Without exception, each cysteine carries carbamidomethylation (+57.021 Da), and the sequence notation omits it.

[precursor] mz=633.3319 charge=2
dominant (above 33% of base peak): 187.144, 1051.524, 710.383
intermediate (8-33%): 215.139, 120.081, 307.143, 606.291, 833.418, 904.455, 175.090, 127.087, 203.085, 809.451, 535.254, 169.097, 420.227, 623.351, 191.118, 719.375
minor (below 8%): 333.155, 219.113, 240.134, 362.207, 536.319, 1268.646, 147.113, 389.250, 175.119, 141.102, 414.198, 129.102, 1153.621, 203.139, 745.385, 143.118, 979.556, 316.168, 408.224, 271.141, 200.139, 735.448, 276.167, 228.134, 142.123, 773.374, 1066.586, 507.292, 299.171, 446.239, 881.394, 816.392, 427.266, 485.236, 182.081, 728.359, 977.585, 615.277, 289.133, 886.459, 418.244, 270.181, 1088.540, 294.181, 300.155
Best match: TIFANLADICK
Certainty: confident
Theoretical neutral mass: 1264.6486 Da | Precursor error: +0.5 ppm | Bonds covered: 9 of 10 | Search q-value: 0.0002 | Protein match: Translation initiation factor 2, beta subunit (EIF-2beta) (A0A0F7SKF7) | Position in protein: 228-238 | Order taken from the database: T1-I2
Fragment matches:
* 120.081 = imm F
* 129.102 = y1-H2O
* 147.113 = y1
* 187.144 = a2
* 191.118 = FA-CO internal
* 200.139 = NL-CO internal
* 215.139 = b2
* 219.113 = FA internal
* 228.134 = NL internal
* 289.133 = y2-H2O
* 299.171 = ANL internal
* 300.155 = LAD internal
* 307.143 = y2
* 333.155 = FAN internal
* 362.207 = b3
* 414.198 = NLAD internal
* 420.227 = y3
* 446.239 = IFAN internal
* 535.254 = y4
* 606.291 = y5
* 719.375 = y6
* 816.392 = y7-NH3
* 833.418 = y7
* 904.455 = y8
* 1051.524 = y9

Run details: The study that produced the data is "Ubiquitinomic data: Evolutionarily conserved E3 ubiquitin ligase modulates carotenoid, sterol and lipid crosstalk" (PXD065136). Sample source (organism): Phaffia rhodozyma. Conditions of this sample: strain: CBS 6938; genotype: wild type; material: cells; time: 12 h culture; extract: K-ε-GG ubiquitin remnant peptide enrichment. Protease: trypsin. The instrument in this experiment was Q Exactive HF-X; ions were fragmented by HCD.